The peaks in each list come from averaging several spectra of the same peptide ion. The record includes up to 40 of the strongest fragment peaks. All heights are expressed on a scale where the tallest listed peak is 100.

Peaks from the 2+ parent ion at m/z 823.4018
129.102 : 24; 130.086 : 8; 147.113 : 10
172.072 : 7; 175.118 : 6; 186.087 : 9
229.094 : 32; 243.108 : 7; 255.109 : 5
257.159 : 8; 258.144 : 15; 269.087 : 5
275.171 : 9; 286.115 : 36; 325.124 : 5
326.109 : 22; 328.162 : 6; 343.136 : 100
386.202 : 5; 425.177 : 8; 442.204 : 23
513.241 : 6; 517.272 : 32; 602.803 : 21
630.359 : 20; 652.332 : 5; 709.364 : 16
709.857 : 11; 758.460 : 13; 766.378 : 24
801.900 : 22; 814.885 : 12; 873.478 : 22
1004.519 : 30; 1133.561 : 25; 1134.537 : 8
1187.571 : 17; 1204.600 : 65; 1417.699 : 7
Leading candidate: [Carbamyl]-ANGGVAEMDKINQQK 99%
Mods: carbamylation on the N-terminus
Peaks accounted for:
129.102 : 24 = y1-18; 130.086 : 8 = y1-17; 147.113 : 10 = y1
172.072 : 7 = NG internal; 175.118 : 6 = none; 186.087 : 9 = none
229.094 : 32 = b2; 243.108 : 7 = NQ internal; 255.109 : 5 = none
257.159 : 8 = y2-18; 258.144 : 15 = y2-17; 269.087 : 5 = b3-17
275.171 : 9 = y2; 286.115 : 36 = b3; 325.124 : 5 = b4-18
326.109 : 22 = b4-17; 328.162 : 6 = NGGV internal; 343.136 : 100 = b4
386.202 : 5 = y3-17; 425.177 : 8 = b5-17; 442.204 : 23 = b5
513.241 : 6 = b6; 517.272 : 32 = y4; 602.803 : 21 = y10^2+
630.359 : 20 = y5; 652.332 : 5 = y11^2+; 709.364 : 16 = y13^2+
709.857 : 11 = y13^2+ iso1; 758.460 : 13 = y6; 766.378 : 24 = y14^2+
801.900 : 22 = none; 814.885 : 12 = parent-17^2+; 873.478 : 22 = y7
1004.519 : 30 = y8; 1133.561 : 25 = y9; 1134.537 : 8 = none
1187.571 : 17 = y10-17; 1204.600 : 65 = y10; 1417.699 : 7 = y13

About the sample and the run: Material from Escherichia coli was analysed. Precursors were fragmented using HCD.